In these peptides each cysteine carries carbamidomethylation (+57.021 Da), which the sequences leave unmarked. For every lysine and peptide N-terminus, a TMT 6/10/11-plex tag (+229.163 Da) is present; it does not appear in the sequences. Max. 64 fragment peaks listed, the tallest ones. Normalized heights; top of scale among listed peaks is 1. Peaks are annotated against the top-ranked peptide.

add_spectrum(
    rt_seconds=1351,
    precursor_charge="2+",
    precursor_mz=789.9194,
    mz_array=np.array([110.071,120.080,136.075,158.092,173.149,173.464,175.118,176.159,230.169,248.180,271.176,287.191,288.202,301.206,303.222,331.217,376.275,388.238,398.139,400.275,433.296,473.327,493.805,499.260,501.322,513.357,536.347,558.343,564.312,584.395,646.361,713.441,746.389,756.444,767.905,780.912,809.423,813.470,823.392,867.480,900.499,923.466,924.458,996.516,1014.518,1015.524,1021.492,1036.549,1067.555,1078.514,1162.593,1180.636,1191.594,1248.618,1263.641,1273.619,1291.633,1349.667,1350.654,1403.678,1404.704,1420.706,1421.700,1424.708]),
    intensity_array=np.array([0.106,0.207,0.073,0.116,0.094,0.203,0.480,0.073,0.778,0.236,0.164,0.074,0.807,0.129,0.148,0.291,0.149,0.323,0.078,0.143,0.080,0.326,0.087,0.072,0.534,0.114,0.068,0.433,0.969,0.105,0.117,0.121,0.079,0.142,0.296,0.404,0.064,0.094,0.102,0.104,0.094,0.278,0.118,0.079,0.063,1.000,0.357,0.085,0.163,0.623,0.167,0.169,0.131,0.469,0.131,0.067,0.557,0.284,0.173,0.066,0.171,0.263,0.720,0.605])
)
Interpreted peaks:
| m/z | ion |
|---|---|
| 175.118 | y1+ |
| 288.202 | y2+ |
| 564.312 | y4+ |
| 823.392 | y7+ |
| 1021.492 | y9+ |
| 1078.514 | y10+ |
| 1191.594 | y11+ |
| 1248.618 | y12+ |
| 331.217 | b1+ |
| 388.238 | b2+ |
| 501.322 | b3+ |
| 558.343 | b4+ |
| 756.444 | b6+ |
| 813.470 | b7+ |
| 900.499 | b8+ |
| 1015.524 | b9+ |
| 1162.593 | b10+ |
| 1291.633 | b11+ |
| 158.092 | y1-NH3+ |
| 271.176 | y2-NH3+ |
| 1273.619 | b11-H2O+ |
| 303.222 | a1+ |
| 473.327 | a3+ |
| 1263.641 | a11+ |
| 780.912 | prec-H2O++ |
| 120.080 | Imm-F |
| 230.169 | cleaved tag |
Best hit: TGLGPTGSDFELR
Match confidence: 99%
Modified residues: only the fixed ones; Elemental formula: C66[13C]4H112N17[15N]O23; Calculated monoisotopic mass: 1577.8252 Da; Mass error: -0.6 ppm; Cleavages seen: 11 of 12; Organism: Chaetomium thermophilum; Precursor neutral mass: 1577.824 Da; Order not fixed by the main ion series: P5-T6

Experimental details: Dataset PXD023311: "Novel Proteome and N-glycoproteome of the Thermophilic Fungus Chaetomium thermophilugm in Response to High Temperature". Sampled organism(s): Thermochaetoides thermophila. Recorded for this sample: strain: CGMCC 3.17990; material: mycelium; medium: CCM medium; time: 3 days growth; temperature: 30, 50 and 55 °C mixed in one TMT set; fraction: 16. The digestion used trypsin. Fragmentation was carried out by HCD, with Q Exactive Plus as the instrument.